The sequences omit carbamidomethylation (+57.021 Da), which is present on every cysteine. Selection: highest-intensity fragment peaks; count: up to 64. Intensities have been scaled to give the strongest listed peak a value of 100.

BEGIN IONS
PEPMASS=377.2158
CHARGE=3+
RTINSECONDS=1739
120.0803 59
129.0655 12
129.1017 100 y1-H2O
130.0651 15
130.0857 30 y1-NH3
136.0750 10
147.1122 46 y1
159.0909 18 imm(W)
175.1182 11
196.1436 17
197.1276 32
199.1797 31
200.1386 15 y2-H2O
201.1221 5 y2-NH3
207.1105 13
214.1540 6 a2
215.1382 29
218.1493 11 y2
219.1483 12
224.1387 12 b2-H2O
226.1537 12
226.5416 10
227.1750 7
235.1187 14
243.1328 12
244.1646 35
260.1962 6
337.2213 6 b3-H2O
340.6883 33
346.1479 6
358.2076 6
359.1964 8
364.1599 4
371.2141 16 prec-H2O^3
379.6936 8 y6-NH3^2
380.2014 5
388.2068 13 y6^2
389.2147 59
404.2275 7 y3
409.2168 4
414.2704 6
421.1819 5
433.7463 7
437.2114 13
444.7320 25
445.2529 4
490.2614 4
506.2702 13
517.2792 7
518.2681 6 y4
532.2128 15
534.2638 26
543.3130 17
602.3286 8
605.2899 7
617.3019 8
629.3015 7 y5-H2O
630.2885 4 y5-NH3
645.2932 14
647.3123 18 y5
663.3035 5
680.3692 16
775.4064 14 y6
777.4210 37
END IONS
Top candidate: QIIKENWAK (prob. 0.99)
Molecular formula: C52H84N14O14
Matched intensity: 33%
Bonds covered: 6 of 8
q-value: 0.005
Protein: Bifunctional protein GlmU (glmU, H9UBV2)
Residues: 431-439
Species: Fervidobacterium pennivorans

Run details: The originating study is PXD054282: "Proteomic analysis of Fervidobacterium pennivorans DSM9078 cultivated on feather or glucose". Organism: Fervidobacterium pennivorans DSM 9078. Sample conditions: strain: DSM 9078; genome: CP003260. Digested with trypsin. The instrument was Orbitrap Exploris 480.